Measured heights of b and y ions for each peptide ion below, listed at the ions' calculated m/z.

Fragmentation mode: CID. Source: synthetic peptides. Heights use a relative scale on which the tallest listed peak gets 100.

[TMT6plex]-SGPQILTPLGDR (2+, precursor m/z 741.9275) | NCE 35
290.146 : 3% "y2"
317.202 : 27% "b1"
347.167 : 6% "y3"
374.224 : 19% "b2"
460.251 : 2% "y4"
471.276 : 3% "b3"
555.319 : 2% "y10^2"
557.304 : 60% "y5"
599.335 : 36% "b4"
658.352 : 41% "y6"
712.419 : 59% "b5"
771.436 : 44% "y7"
825.503 : 70% "b6"
884.520 : 21% "y8"
926.551 : 100% "b7"
1012.579 : 2% "y9"
1109.631 : 31% "y10"
1136.688 : 14% "b9"
1166.653 : 46% "y11"
1193.709 : 4% "b10"
1308.736 : 81% "b11"

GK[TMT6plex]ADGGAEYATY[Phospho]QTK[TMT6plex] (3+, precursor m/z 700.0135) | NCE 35
208.147 : 1% "b2^2"
243.666 : 3% "b3^2"
301.179 : 80% "b4^2"
303.195 : 19% "y3^2"
329.690 : 6% "b5^2"
358.200 : 5% "b6^2"
376.276 : 100% "y1"
393.719 : 6% "b7^2"
415.287 : 27% "b2"
424.709 : 5% "y4^2"
458.240 : 18% "b8^2"
475.233 : 77% "y5^2"
477.323 : 59% "y2"
486.324 : 26% "b3"
510.752 : 63% "y6^2"
539.772 : 68% "b9^2"
575.291 : 61% "b10^2"
592.284 : 63% "y7^2"
601.351 : 34% "b4"
605.382 : 73% "y3"
625.814 : 39% "b11^2"
656.805 : 70% "y8^2"
658.372 : 30% "b5"
692.323 : 57% "y9^2"
715.394 : 8% "b6"
720.834 : 6% "y10^2"
747.329 : 69% "b12^2"
749.345 : 14% "y11^2"
786.431 : 15% "b7"
806.858 : 11% "y12^2"
811.358 : 69% "b13^2"
842.377 : 6% "y13^2"
848.412 : 48% "y4"
861.882 : 80% "b14^2"
915.473 : 42% "b8"
949.459 : 62% "y5"
1020.496 : 30% "y6"
1078.537 : 43% "b9"
1149.574 : 28% "b10"
1183.560 : 4% "y7"
1250.621 : 2% "b11"
1312.602 : 1% "y8"

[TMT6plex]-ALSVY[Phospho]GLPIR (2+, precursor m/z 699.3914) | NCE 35
288.203 : 2% "y2"
301.207 : 45% "b1"
385.256 : 62% "y3"
414.291 : 54% "b2"
498.340 : 7% "y4"
501.323 : 21% "b3"
555.361 : 16% "y5"
600.392 : 14% "b4"
798.391 : 15% "y6"
843.422 : 11% "b5"
897.459 : 21% "y7"
900.443 : 22% "b6"
984.491 : 90% "y8"
1013.527 : 100% "b7"
1097.575 : 39% "y9"
1110.580 : 2% "b8"
1223.664 : 46% "b9"

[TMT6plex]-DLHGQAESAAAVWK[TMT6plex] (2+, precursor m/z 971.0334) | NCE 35
345.197 : 45% "b1"
376.276 : 37% "y1"
458.281 : 31% "b2"
490.754 : 4% "b7^2"
534.270 : 3% "b8^2"
545.808 : 3% "y8^2"
562.355 : 100% "y2"
569.788 : 3% "b9^2"
595.340 : 43% "b3"
605.307 : 15% "b10^2"
640.825 : 9% "b11^2"
652.362 : 18% "b4"
661.423 : 42% "y3"
690.359 : 2% "b12^2"
732.461 : 41% "y4"
742.396 : 13% "y12^2"
780.420 : 49% "b5"
798.938 : 22% "y13^2"
803.498 : 41% "y5"
851.457 : 29% "b6"
874.535 : 26% "y6"
961.567 : 44% "y7"
980.500 : 24% "b7"
1067.532 : 11% "b8"
1090.609 : 32% "y8"
1138.569 : 18% "b9"
1161.646 : 45% "y9"
1209.606 : 34% "b10"
1280.643 : 41% "b11"
1289.705 : 14% "y10"
1346.727 : 77% "y11"
1379.712 : 52% "b12"
1483.786 : 27% "y12"
1565.791 : 12% "b13"
1596.870 : 20% "y13"

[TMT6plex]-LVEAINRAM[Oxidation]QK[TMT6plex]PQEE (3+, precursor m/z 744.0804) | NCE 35
343.254 : 44% "b1"
442.323 : 29% "b2"
502.214 : 61% "y4"
513.319 : 46% "b7^2"
548.837 : 17% "b8^2"
567.787 : 15% "y7^2"
571.365 : 81% "b3"
603.305 : 5% "y8^2"
622.355 : 10% "b9^2"
642.402 : 44% "b4"
681.356 : 10% "y9^2"
686.384 : 39% "b10^2"
755.486 : 39% "b5"
794.919 : 10% "y11^2"
830.438 : 88% "y12^2"
859.472 : 29% "y5"
865.013 : 44% "b11^2"
869.529 : 22% "b6"
894.959 : 49% "y13^2"
913.540 : 20% "b12^2"
944.493 : 100% "y14^2"
977.569 : 5% "b13^2"
987.531 : 17% "y6"
1025.630 : 5% "b7"
1042.090 : 2% "b14^2"
1096.668 : 5% "b8"
1134.566 : 5% "y7"
1205.603 : 7% "y8"
1371.762 : 5% "b10"